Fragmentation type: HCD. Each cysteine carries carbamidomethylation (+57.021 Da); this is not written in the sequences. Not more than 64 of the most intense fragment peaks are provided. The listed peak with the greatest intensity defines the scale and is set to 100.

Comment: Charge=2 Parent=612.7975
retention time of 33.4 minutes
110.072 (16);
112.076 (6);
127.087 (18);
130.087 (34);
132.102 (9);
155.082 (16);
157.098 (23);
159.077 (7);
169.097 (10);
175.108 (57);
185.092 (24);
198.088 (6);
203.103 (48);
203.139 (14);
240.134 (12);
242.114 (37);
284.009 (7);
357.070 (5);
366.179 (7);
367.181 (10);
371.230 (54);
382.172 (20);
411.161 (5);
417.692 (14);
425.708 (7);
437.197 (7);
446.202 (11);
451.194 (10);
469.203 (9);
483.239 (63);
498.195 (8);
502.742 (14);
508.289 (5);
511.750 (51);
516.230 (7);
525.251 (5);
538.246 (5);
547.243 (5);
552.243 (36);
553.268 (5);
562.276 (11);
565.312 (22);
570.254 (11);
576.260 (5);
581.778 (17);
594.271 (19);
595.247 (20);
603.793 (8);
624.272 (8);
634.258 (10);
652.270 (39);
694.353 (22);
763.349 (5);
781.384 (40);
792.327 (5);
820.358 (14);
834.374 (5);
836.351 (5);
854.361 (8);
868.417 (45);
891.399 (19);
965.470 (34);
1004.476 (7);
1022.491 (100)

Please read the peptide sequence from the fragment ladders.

The 2+ precursor ion, m/z 612.7975, has neutral mass 1223.580 Da.

Starting from water plus a proton (19.018), the y series reads from the C-terminus:
y1 132.102: +113.084 = L/I
y2 203.139: +71.037 = A
y4 371.230: +168.091 = a gap that may be A + P (this step gives no order)
y5 508.289: +137.059 = H
y6 565.312: +57.023 = G
y7 694.353: +129.041 = E
y8 781.384: +87.031 = S
y9 868.417: +87.033 = S
y10 965.470: +97.053 = P
y11 1022.491: +57.021 = G
Last y ion to whole peptide (MH+): 202.10 = a gap that may be A + M, or T + T (this step gives no order)

b-ion ladder, read starting at the N-terminus, from a single proton (1.007):
b2 203.103: +202.096 = a gap that may be A + M, or T + T (this step gives no order)
b(n) 854.361: +651.258 = an unresolved gap

What the steps support is <202.096>GPSSEGH<168.091>AL; they leave the rest open. Leu and Ile weigh the same, so both are written L.

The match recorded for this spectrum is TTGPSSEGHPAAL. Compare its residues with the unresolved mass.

TT weighs 202.095, for the gap of 202.096.
PA weighs 168.090, for the gap of 168.091.
Total: 1223.578 Da calculated, 1223.580 Da from the precursor.

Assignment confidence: 99%
Fragment assignments:
* 110.072 = imm(H)
* 127.087 = int GP-CO
* 132.102 = y1
* 155.082 = int GP
* 159.077 = int TG
* 169.097 = int PA
* 175.108 = a2
* 185.092 = b2-H2O
* 203.103 = b2
* 203.139 = y2
* 240.134 = int PAA
* 242.114 = b3-H2O
* 371.230 = y4
* 411.161 = int SEGH
* 425.708 = y9-H2O²⁺
* 483.239 = y10²⁺
* 502.742 = y11-H2O²⁺
* 508.289 = y5
* 511.750 = y11²⁺
* 538.246 = b12-H2O²⁺
* 553.268 = y12-H2O²⁺
* 562.276 = y12²⁺
* 565.312 = y6
* 595.247 = int PSSEGH
* 603.793 = precursor-H2O²⁺
* 694.353 = y7
* 781.384 = y8
* 836.351 = b9-H2O
* 854.361 = b9
* 868.417 = y9
* 965.470 = y10
* 1004.476 = y11-H2O
* 1022.491 = y11